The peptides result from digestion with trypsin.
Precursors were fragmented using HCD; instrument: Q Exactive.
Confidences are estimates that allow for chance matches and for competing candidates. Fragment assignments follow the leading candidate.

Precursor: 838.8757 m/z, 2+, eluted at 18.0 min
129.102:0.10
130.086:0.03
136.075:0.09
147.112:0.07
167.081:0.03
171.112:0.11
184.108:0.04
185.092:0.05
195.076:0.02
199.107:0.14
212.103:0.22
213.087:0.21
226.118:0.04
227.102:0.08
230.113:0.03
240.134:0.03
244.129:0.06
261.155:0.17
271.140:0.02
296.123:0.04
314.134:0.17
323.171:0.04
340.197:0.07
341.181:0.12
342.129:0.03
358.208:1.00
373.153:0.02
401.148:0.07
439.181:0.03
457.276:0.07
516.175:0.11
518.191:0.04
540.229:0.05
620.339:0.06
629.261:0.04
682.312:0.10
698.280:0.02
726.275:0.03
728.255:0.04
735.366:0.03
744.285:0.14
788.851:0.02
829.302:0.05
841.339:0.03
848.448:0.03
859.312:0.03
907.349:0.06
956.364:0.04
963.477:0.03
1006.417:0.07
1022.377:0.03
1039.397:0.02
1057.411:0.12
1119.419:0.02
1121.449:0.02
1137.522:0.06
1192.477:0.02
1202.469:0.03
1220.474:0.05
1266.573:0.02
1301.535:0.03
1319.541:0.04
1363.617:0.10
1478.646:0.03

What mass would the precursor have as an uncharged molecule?
Take the m/z, subtract 1.00728, multiply what remains by 2, and you get 1675.737 Da.

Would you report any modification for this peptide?
Affirmative: propionamide on C6.

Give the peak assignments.
y1 +K = 147.11; y2 +N = 261.16; y3 +P = 358.21; y4 +V = 457.28; y5 +Y = 620.34; y6 +D = 735.37; y7 +L = 848.45; y8 +D = 963.48; y9 +C[Propionamide] = 1137.52; y10 +E = 1266.57; y11 +P = 1363.62; y11++ = 682.31; y12 +D = 1478.65; b2 +TP = 199.11; b3 +D = 314.13; b5 +PE = 540.23; b7 +C[Propionamide]D = 829.30; b9 +LD = 1057.41; b10 +Y = 1220.47; b11 +V = 1319.54; y1-H2O = 129.10; y1-NH3 = 130.09; y2-NH3 = 244.13; y3-H2O = 340.20; y3-NH3 = 341.18; b3-H2O = 296.12; b9-H2O = 1039.40; b10-H2O = 1202.47; b11-H2O = 1301.54; a2 = 171.11; a10 = 1192.48; int. PN-CO = 184.11; int. PD-CO = 185.09; int. PN = 212.10; int. PD = 213.09; int. PE = 227.10; int. DPE = 342.13; int. PEC[Propionamide] = 401.15; int. PDPE = 439.18; int. DPEC[Propionamide] = 516.18; int. C[Propionamide]DLD = 518.19; int. PEC[Propionamide]DL = 629.26; int. PDPEC[Propionamide]D = 728.26; int. PEC[Propionamide]DLD = 744.29; imm Y = 136.08

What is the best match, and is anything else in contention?
1. TPDPEC[Propionamide]DLDYVPNK | fairly high

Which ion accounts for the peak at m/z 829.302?
The ion b7 gives the peak at m/z 829.302; it corresponds to the first 7 residues (TPDPECD), charge 1+.